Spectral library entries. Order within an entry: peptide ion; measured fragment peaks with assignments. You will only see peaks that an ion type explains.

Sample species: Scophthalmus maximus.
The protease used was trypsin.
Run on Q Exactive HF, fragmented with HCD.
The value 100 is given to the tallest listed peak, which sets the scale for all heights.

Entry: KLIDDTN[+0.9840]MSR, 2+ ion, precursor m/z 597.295
(175.119,19) = y1;
(214.191,5) = a2;
(224.175,7) = b2-H2O;
(225.160,10) = b2-NH3;
(242.186,15) = b2;
(327.276,4) = a3;
(337.260,7) = b3-H2O;
(355.272,10) = b3;
(393.191,49) = y3;
(470.294,5) = b4;
(508.215,11) = y4;
(585.319,5) = b5;
(588.294,14) = prec-H2O++;
(588.783,23) = prec-NH3++;
(609.266,33) = y5;
(724.293,27) = y6;
(801.402,9) = b7;
(839.320,57) = y7;
(952.405,100) = y8;
(1019.469,3) = b9;
(1065.489,63) = y9
Match probability: 99%

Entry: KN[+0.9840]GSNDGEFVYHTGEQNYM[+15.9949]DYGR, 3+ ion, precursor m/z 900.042
(110.071,41) = immonium H;
(136.076,21) = immonium Y;
(175.120,9) = y1;
(226.119,16) = b2-H2O;
(244.130,32) = b2;
(395.204,36) = y3;
(617.253,14) = b6;
(675.287,22) = b12++;
(675.792,30) = b12++ iso1;
(725.815,20) = b13++;
(743.803,27) = y12++;
(818.863,9) = b15++;
(825.341,11) = y13++;
(894.047,62) = prec-H2O+++;
(894.369,100) = prec-NH3+++;
(950.382,16) = b9;
(1041.451,16) = y17++;
(1049.443,17) = b10;
(1062.425,11) = y8;
(1184.501,12) = y10-CH4SO;
(1185.500,13) = y10-CH4SO iso1;
(1212.527,26) = b11;
(1227.996,25) = y21++;
(1248.497,28) = y10;
(1253.501,15) = b22-H2O++;
(1276.994,18) = y22-NH3++;
(1285.536,44) = y22++;
(1349.547,36) = y11;
(1486.615,16) = y12
Match probability: 95%